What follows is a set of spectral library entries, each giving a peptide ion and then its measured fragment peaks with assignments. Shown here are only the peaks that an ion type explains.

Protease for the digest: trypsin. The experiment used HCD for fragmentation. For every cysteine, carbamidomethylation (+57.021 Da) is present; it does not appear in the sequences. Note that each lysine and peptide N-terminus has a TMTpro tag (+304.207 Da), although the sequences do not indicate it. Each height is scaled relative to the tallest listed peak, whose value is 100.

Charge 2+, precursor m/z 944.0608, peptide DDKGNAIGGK
305.215	43.27% = cleaved tag
420.242	35.27% = b1
451.320	38.59% = y1
508.342	26.99% = y2
535.269	51.20% = b2
565.363	100.00% = y3
605.340	11.27% = b6^2+
661.881	7.99% = b7^2+
676.929	27.15% = y8^2+
678.447	31.25% = y4
734.443	23.92% = y9^2+
749.484	23.39% = y5
863.529	11.41% = y6
903.525	7.32% = y7-17
920.549	26.24% = y7
935.056	14.03% = p-18^2+
939.575	6.61% = a3
967.571	25.64% = b3
1024.595	12.85% = b4
1138.636	42.74% = b5
1181.679	15.27% = a6
1209.673	52.13% = b6
1294.764	13.43% = a7
1322.757	47.37% = b7
1352.852	22.07% = y8
1379.779	12.99% = b8
1436.800	10.35% = b9
1467.881	11.91% = y9
Certainty: 99%

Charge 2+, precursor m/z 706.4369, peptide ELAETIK
305.215	48.96% = cleaved tag
406.262	15.75% = a1
434.257	75.72% = b1
451.320	100.00% = y1
519.347	13.28% = a2
547.342	42.97% = b2
564.404	30.65% = y2
618.378	39.50% = b3
665.453	39.82% = y3
697.431	10.20% = p-18^2+
719.428	8.67% = a4
747.421	54.55% = b4
794.495	20.61% = y4
820.473	6.09% = a5
830.458	16.96% = b5-18
848.469	45.02% = b5
865.532	22.95% = y5
933.560	5.51% = a6
943.542	14.64% = b6-18
961.554	21.68% = b6
978.617	20.26% = y6
Certainty: 99%

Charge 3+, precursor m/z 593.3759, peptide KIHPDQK
110.072	93.18% = imm. H
213.087	7.97% = PD internal
235.119	6.61% = HP internal
305.215	41.68% = cleaved tag
341.146	7.25% = PDQ internal
369.262	25.37% = b1^2+
396.233	8.07% = y4^2+
425.804	22.42% = b2^2+
451.321	58.03% = y1
494.334	50.84% = b3^2+
562.353	16.02% = y2-17
579.380	44.70% = y2
600.374	21.54% = b5^2+
694.406	23.36% = y3
737.517	30.67% = b1
791.459	100.00% = y4
850.602	13.00% = b2
910.508	7.35% = y5-18
928.518	11.30% = y5
959.667	9.70% = a3
987.661	16.32% = b3
1041.606	8.91% = y6
Certainty: 99%

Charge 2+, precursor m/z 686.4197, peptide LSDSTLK
305.215	59.12% = cleaved tag
390.304	28.43% = a1
418.299	57.17% = b1
451.320	100.00% = y1
505.332	13.17% = b2
564.404	36.71% = y2
620.358	56.70% = b3
665.452	13.70% = y3
677.416	7.61% = p-18^2+
707.390	20.61% = b4
752.484	43.38% = y4
780.444	6.50% = a5
790.427	11.47% = b5-18
808.438	31.66% = b5
867.512	9.72% = y5
893.527	7.62% = a6
903.511	8.62% = b6-18
921.522	24.04% = b6
954.543	28.68% = y6
Certainty: 90%
Other candidates: ISDSTLK | 10%

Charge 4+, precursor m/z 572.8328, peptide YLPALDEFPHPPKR
102.055	2.72% = imm. E
110.072	13.00% = imm. H
120.081	13.43% = imm. F
136.076	2.25% = imm. Y
141.102	10.69% = PA-28 internal
169.097	13.55% = PA internal
175.119	5.67% = y1
207.124	7.46% = PH-28 internal
217.082	2.01% = DE-28 internal
229.119	4.50% = LD internal
235.119	11.36% = PH internal
245.077	6.62% = DE internal
282.181	2.52% = LPA internal
305.215	9.66% = cleaved tag
358.161	2.78% = LDE internal
392.754	3.02% = y4-17^2+
397.209	9.47% = PALD internal
401.267	18.26% = y4^2+
440.283	14.97% = a1
468.278	66.46% = b1
469.797	7.22% = y5^2+
518.323	35.40% = y6^2+
553.367	8.01% = a2
581.362	100.00% = b2
591.857	13.39% = y7^2+
647.372	4.49% = y8-18^2+
656.379	14.98% = y8^2+
678.415	3.74% = b3
704.474	2.33% = y3
705.380	1.94% = y9-17^2+
713.892	25.98% = y9^2+
721.458	7.07% = a4
749.452	35.03% = b4
770.434	13.12% = y10^2+
784.501	5.98% = y4-17
801.527	25.66% = y4
805.953	7.39% = y11^2+
854.479	2.98% = y12^2+
862.541	1.97% = b5
938.586	2.78% = y5
977.564	2.69% = b6
1035.640	5.86% = y6
Certainty: 99%